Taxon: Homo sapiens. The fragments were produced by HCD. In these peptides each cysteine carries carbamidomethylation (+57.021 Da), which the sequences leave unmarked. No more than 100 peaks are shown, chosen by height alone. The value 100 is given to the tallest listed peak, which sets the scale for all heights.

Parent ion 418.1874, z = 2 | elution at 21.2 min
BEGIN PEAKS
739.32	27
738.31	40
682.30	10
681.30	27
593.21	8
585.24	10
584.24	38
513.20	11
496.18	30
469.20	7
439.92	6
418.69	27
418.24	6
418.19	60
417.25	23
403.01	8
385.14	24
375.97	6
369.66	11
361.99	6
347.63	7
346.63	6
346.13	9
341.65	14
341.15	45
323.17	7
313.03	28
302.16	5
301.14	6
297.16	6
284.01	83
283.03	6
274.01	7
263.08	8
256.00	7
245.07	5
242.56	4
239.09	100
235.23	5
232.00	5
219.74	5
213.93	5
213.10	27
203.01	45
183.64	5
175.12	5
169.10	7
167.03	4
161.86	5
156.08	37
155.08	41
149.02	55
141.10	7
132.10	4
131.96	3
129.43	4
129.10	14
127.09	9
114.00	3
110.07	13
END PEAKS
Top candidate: PGPAQGDGH, high, 99%
Modifications: none; Intensity explained: 51%; Backbone bonds with an ion: 7 of 8; Protein: F-box only protein 42 (FBXO42, Q6P3S6); Species: Homo sapiens
Marked peaks: immonium H = 110.07 | a2 = 127.09 | int(PA-CO) = 141.10 | b2 = 155.08 | y1 = 156.08 | int(PA) = 169.10 | y2 = 213.10 | int(PAQ) = 297.16 | b4 = 323.17 | y7^2 = 341.15 | y7^2 isotope = 341.65 | y8^2 = 369.66 | y4 = 385.14 | p^2 = 418.19 | p^2 isotope = 418.69 | int(PAQGD) = 469.20 | y5-NH3 = 496.18 | y5 = 513.20 | y6 = 584.24 | y6 isotope = 585.24 | y7 = 681.30 | y7 isotope = 682.30 | y8 = 738.31 | y8 isotope = 739.32